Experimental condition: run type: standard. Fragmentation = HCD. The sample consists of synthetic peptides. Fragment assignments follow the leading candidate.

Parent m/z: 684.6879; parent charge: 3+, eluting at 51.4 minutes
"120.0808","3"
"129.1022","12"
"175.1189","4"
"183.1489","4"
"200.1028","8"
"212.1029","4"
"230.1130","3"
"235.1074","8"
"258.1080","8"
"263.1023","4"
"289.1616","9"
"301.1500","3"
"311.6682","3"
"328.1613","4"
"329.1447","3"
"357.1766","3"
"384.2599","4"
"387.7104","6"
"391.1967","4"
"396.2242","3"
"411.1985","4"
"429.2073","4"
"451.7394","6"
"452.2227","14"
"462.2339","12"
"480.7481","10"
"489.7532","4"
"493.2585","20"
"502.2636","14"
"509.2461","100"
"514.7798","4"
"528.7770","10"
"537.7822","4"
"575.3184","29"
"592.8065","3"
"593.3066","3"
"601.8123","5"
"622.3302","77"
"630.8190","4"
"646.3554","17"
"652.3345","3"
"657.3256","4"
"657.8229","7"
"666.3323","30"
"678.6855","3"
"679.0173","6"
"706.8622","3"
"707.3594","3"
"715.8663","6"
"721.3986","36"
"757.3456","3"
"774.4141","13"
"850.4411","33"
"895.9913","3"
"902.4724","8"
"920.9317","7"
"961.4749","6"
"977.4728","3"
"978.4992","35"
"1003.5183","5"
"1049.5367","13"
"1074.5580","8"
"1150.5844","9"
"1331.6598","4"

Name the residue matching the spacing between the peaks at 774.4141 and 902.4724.
The separation is 128.0583, consistent with glutamine (Q) at residue mass 128.0586.

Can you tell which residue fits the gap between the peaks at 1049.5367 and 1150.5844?
They sit 101.0477 apart, and that matches threonine (T) (residue mass 101.0477).

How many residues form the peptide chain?
18 residues in total.

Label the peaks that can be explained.
175.12: y1; 289.16: y2; 452.22: y3; 509.25: y4; 622.33: y5; 311.67: y5²⁺; 721.40: y6; 850.44: y7; 978.50: y8; 489.75: y8²⁺; 1049.54: y9; 1150.58: y10; 263.10: b2; 391.20: b3; 462.23: b4; 575.32: b5; 646.36: b6; 774.41: b7; 387.71: b7²⁺; 902.47: b8; 451.74: b8²⁺; 1003.52: b9; 502.26: b9²⁺; 1074.56: b10; 537.78: b10²⁺; 601.81: b11²⁺; 1331.66: b12; 666.33: b12²⁺; 715.87: b13²⁺; 961.47: y8-NH3; 480.75: y8-H2O²⁺; 630.82: y11-H2O²⁺; 493.26: b9-H2O²⁺; 528.78: b10-H2O²⁺; 592.81: b11-H2O²⁺; 657.33: b12-H2O²⁺; 657.82: b12-NH3²⁺; 706.86: b13-H2O²⁺; 707.36: b13-NH3²⁺; 235.11: a2; 678.69: precursor-H2O³⁺; 679.02: precursor-NH3³⁺; 200.10: AQ internal; 212.10: QT-H2O internal; 230.11: QT internal; 258.11: QE internal; 301.15: QTA internal; 328.16: AQQ internal; 329.14: AQE internal; 357.18: QEV internal; 384.26: KAIA internal; 429.21: AQQT internal; 120.08: imm(F); 593.31: b11-H2O²⁺ 13C

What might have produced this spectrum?
DFKAIAQQTAQEVLGYNR (prob. 99%)

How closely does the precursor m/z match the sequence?
theoretical_mz=684.6885; error=-0.8 ppm.

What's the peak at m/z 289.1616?
Assignment for m/z 289.1616: y2, i.e. the last 2 residues (NR), charge 1+.

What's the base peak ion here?
The peak at m/z 509.2461 belongs to y4, i.e. the last 4 residues (GYNR), charge 1+.